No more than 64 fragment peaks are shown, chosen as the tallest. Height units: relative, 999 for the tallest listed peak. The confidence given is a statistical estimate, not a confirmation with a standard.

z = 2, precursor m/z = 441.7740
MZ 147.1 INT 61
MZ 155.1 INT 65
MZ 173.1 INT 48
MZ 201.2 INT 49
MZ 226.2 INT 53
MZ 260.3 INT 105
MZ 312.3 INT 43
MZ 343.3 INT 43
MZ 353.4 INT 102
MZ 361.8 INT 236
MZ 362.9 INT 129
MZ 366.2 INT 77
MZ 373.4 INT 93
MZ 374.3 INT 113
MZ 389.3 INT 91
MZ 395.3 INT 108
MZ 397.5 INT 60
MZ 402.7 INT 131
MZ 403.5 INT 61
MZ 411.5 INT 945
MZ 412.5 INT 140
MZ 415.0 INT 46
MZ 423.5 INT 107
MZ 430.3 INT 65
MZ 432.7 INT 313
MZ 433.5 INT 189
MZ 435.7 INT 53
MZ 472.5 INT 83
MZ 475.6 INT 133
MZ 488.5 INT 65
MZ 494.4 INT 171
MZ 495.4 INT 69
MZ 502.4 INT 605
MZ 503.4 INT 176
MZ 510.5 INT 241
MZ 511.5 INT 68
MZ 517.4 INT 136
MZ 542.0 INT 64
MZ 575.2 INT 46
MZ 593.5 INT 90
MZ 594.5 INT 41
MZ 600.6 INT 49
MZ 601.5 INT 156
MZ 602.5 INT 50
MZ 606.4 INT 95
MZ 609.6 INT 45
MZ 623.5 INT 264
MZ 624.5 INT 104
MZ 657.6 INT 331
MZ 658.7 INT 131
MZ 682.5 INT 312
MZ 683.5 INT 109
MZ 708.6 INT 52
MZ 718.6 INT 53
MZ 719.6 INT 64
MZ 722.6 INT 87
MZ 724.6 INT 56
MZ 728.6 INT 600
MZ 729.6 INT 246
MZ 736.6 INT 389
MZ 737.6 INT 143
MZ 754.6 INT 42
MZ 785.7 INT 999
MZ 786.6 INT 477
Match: PGAGQVLLK
Reliability: almost certain
PTMs: none
Formula: C40H71N11O11
Precursor error: -0.0 ppm
Share of listed intensity explained: 49%
Bonds covered: 8 of 8
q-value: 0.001
Residues the ladder does not order: none
Peak labels:
y(1)	147.1
y(2)	260.3
y(3)	373.4
y(4)	472.5
y(5)	600.6
y(6)	657.6
y(7)	728.6
y(8)	785.7
b(2)	155.1
b(3)	226.2
b(6)	510.5
b(7)	623.5
b(8)	736.6
b(7)-NH3	606.4
b(8)-H2O	718.6
b(8)-NH3	719.6
a(8)	708.6
parent-H2O^2+	432.7
b(6) M+1	511.5
b(7) M+1	624.5
y(6) M+1	658.7
y(7) M+1	729.6
b(8) M+1	737.6
y(8) M+1	786.6

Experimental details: The biological source of the sample is Selaginella moellendorffii. Experimental condition: run type: fraction series; material: green tissue; extract: native protein extract, size exclusion chromatography; fraction: SEC fraction 23. Peptides were produced with trypsin as the protease. The data come from Orbitrap Fusion Lumos. Expect fragment mass errors of up to 0.5 m/z.